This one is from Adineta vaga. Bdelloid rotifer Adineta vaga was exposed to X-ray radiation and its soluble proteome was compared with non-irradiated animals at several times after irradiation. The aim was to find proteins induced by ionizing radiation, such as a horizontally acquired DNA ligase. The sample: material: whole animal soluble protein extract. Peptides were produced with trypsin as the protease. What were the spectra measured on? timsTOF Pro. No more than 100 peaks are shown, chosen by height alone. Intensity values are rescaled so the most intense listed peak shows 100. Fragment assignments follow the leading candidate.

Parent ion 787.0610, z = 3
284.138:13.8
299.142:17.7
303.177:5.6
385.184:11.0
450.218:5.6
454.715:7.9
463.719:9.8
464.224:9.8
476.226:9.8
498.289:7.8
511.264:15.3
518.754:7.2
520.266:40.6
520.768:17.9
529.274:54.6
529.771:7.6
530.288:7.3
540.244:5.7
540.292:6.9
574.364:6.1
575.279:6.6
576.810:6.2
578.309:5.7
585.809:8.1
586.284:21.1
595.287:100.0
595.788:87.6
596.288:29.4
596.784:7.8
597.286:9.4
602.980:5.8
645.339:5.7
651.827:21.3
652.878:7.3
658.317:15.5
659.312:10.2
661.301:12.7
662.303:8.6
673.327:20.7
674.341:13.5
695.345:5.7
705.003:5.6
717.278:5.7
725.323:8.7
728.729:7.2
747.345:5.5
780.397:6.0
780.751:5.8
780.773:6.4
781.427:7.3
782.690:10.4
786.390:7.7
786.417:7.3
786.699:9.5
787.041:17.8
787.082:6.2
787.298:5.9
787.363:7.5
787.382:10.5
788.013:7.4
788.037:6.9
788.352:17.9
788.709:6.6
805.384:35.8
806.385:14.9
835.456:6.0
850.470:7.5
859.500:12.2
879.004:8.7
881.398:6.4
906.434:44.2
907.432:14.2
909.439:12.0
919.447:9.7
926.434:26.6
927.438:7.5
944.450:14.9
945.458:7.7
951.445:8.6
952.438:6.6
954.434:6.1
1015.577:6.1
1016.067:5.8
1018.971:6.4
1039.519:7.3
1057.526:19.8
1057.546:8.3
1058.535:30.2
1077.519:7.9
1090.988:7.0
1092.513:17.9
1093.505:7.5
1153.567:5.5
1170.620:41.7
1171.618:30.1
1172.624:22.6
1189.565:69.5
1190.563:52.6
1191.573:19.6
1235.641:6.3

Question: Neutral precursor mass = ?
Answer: Taking the proton mass 1.00728 off the m/z and then multiplying by 3 gives 2358.161 Da.

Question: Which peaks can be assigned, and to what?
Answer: 303.18 y2 +QR, 529.27 y4 +PE, 658.32 y5 +E, 805.38 y6 +F, 906.43 y7 +T, 1092.51 y8 +W, 1189.57 y9 +P, 595.29 y9²⁺, 651.83 y10²⁺ +L, 673.33 b6, 944.45 b9 +PSS, 1057.53 b10 +L, 1170.62 b11 +L, 585.81 b11²⁺, 511.26 y4-H2O, 586.28 y9-H2O²⁺, 926.43 b9-H2O, 463.72 b9-H2O²⁺, 1039.52 b10-H2O, 520.27 b10-H2O²⁺, 576.81 b11-H2O²⁺, 645.34 a6, 284.14 int PW, 661.30 int PWTFE, 464.22 b9-H2O²⁺ M+1, 520.77 b10-H2O²⁺ M+1, 595.79 y9²⁺ M+1, 596.29 y9²⁺ M+2, 596.78 y9²⁺ M+3, 662.30 int PWTFE M+1, 806.39 y6 M+1, 907.43 y7 M+1, 927.44 b9-H2O M+1, 945.46 b9 M+1, 1171.62 b11 M+1, 1172.62 b11 M+2, 1190.56 y9 M+1, 1191.57 y9 M+2

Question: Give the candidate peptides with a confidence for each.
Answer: {"IHFSSTPSSLLPWTFEPEQR": "99%"}

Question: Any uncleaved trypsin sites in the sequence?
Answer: It has none.

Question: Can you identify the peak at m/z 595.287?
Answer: m/z 595.287 is due to y9²⁺, that is, the last 9 residues (PWTFEPEQR), charge 2+.

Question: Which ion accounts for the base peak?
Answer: The ion observed at m/z 595.287 is y9²⁺. It represents the last 9 residues (PWTFEPEQR), charge 2+.

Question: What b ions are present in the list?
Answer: b6, b9, b10 and b11.